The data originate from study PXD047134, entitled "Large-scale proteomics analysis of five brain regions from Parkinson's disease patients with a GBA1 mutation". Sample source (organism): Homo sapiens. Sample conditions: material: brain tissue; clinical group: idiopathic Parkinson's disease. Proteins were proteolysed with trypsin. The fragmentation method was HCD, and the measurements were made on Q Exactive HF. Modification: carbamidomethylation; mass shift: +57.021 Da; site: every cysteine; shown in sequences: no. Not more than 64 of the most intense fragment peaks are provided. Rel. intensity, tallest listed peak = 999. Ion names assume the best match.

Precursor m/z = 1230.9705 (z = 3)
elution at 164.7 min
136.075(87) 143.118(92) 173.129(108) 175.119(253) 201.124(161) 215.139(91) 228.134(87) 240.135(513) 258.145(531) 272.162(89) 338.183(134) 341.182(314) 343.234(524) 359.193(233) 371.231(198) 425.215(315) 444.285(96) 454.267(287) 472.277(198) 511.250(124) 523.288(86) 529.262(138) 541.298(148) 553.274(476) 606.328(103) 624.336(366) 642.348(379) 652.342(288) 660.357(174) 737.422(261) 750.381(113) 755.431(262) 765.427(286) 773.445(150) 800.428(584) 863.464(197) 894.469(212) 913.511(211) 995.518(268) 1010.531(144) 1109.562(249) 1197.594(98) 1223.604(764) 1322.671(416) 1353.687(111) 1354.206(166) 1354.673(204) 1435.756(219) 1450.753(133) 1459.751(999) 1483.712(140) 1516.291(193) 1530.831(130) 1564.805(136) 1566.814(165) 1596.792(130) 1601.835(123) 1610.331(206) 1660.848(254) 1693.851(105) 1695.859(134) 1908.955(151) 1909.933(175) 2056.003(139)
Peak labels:
| m/z | ion |
|---|---|
| 1223.604 | y10 |
| 258.145 | b3 |
| 343.234 | a4 |
| 240.135 | b3-18 |
| 553.274 | y4 |
| 1322.671 | y11 |
| 642.348 | b7-18 |
| 425.215 | y3 |
| 652.342 | y5 |
| 454.267 | b5-18 |
| 765.427 | y6 |
| 995.518 | y8 |
| 755.431 | b8-18 |
| 1660.848 | y29^2 |
| 175.119 | y1 |
| 1109.562 | y9 |
| 359.193 | int SGLT |
| 1435.756 | y12 |
| 894.469 | y7 |
| 472.277 | b5 |
| 371.231 | b4 |
| 660.357 | b7 |
| 201.124 | b2 |
| 773.445 | b8 |
| 541.298 | b6-18 |
| 2056.003 | y17 |
| 1564.805 | y13 |
| 338.183 | y2 |
| 1353.687 | y23^2 |
| 173.129 | a2 |
| 1693.851 | y14 |
| 444.285 | a5 |
| 215.139 | int LT |
| 272.162 | int GLT |
| 136.075 | imm Y |
| 228.134 | int VQ |
Candidate peptides:
1) LSGLTSTLPDTVLSHLFSQEELVNNTELVQSYR - 99%
Chemical formula: C162H260N42O56 | Calculated mass: 3689.8788 Da | Precursor error: +2.9 ppm | Cleavages seen: 22 of 32 | Source protein: Protein NDRG4 (NDRG4, Q9ULP0) | Position in protein: 154-186 | Measured neutral mass: 3689.890 Da | Order not shown by the fragments: L1-S2, S6-T7, P9-D10, T11-L16, F17-Q19